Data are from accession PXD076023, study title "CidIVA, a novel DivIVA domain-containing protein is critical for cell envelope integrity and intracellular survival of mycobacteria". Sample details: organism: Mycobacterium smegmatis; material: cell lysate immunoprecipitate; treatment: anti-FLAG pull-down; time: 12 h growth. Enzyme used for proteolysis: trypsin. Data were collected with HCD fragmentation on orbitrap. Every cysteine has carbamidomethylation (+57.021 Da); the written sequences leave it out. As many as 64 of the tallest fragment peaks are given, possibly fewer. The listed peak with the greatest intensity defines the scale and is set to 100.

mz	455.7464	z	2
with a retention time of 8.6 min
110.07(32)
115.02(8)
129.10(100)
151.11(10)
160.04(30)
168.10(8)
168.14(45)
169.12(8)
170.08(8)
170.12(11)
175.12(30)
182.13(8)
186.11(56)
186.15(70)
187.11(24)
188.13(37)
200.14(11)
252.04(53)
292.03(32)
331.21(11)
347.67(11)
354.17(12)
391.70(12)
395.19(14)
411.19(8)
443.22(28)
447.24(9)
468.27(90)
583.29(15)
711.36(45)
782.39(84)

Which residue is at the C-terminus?
Arginine, written R.

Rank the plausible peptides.
KAQDHGVR
Confidence in the match: 0.99
Next best: none

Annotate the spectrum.
y1: 175.12
y3: 331.21
y4: 468.27
y5: 583.29
y6: 711.36
y7: 782.39
y7 2+: 391.70
b2: 200.14
b4: 443.22
y6-NH3 2+: 347.67
b2-H2O: 182.13
p-NH3 2+: 447.24
immonium H: 110.07

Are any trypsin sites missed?
The chain stayed uncut after K1, which makes 1.

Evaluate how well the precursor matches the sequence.
Taking 455.7463 as the calculated m/z, the error equals +0.2 ppm.

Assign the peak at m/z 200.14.
The identity of the m/z 200.14 peak is b2: the first 2 residues (KA), charge 1+.